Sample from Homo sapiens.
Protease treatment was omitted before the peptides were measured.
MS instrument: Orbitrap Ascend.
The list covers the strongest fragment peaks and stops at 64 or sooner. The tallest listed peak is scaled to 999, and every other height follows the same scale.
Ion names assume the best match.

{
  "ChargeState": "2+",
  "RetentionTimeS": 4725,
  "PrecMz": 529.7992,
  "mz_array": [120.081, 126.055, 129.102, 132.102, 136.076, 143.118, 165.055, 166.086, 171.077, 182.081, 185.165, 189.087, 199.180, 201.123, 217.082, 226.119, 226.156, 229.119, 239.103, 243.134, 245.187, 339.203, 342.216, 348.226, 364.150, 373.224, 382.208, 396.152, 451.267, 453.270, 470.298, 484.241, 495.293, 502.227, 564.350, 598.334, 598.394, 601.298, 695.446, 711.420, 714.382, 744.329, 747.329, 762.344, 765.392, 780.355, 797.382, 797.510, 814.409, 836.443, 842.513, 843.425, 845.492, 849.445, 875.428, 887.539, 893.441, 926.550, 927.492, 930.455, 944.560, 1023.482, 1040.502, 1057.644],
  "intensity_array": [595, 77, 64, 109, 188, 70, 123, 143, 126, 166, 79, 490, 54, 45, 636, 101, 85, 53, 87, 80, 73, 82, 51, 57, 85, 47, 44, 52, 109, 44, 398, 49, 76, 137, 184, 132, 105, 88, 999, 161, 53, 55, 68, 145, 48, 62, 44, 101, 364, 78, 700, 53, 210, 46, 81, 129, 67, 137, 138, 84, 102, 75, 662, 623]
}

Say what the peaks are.
132.10 [y1 +L]; 245.19 [y2 +I]; 470.30 [y4 +PQ]; 598.39 [y5 +K]; 695.45 [y6 +P]; 348.23 [y6++]; 842.51 [y7 +F]; 217.08 [b2 +SE]; 364.15 [b3 +F]; 814.41 [b7]; 927.49 [b8 +I]; 453.27 [y4-NH3]; 797.38 [b7-NH3]; 189.09 [a2]; 226.12 [internal PQ]; 226.16 [internal PK]; 339.20 [internal PQI]; 373.22 [internal FPK]; 451.27 [internal PKPQ]; 564.35 [internal PKPQI]; 120.08 [F immonium]

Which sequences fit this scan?
SEFPKPQIL
Confidence: 0.99

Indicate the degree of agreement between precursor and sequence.
The m/z calculates to 529.7977, so the error is +2.9 ppm.

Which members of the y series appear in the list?
y1, y2, y4, y5, y6 and y7.